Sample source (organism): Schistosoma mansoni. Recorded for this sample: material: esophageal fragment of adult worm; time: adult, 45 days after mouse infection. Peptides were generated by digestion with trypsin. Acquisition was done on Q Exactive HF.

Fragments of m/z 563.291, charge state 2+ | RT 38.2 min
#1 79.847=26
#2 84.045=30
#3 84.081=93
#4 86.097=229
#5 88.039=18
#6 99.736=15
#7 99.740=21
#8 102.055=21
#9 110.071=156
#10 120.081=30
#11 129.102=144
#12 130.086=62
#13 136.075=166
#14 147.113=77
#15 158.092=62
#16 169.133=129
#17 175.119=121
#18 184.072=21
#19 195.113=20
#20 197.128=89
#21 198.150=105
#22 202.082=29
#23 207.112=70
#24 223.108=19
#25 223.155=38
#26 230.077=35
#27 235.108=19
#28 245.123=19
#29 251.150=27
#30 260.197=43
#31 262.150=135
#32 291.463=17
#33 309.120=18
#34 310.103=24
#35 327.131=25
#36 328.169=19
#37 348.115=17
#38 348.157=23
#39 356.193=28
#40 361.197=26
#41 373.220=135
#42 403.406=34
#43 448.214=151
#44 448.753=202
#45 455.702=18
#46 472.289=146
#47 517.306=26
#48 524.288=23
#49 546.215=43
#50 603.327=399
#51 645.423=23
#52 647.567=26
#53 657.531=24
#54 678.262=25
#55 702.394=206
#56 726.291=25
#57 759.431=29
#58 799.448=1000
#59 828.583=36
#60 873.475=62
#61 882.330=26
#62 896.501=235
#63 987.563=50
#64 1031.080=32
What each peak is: {"Imm-D": 88.039, "y(1)-NH3": 158.092, "int(PV-CO)": 169.133, "y(1)": 175.119, "int(PP)": 195.113, "int(PV)": 197.128, "a(2)": 202.082, "b(2)": 230.077, "b(3)-H2O": 309.120, "b(3)-NH3": 310.103, "b(3)": 327.131, "int(PVM)": 328.169, "y(3)-NH3": 356.193, "y(3)": 373.220, "y(8)(2+)": 448.753, "y(4)": 472.289, "int(PPVMV)": 524.288, "y(5)": 603.327, "y(6)": 702.394, "y(7)": 799.448, "y(8)": 896.501}
What it could be:
- NDPPVMVPTR (prob. 99%)
Calculated monoisotopic mass: 1124.5648 Da | Matched intensity: 57% | Order not shown by the fragments: N1-D2, P8-T9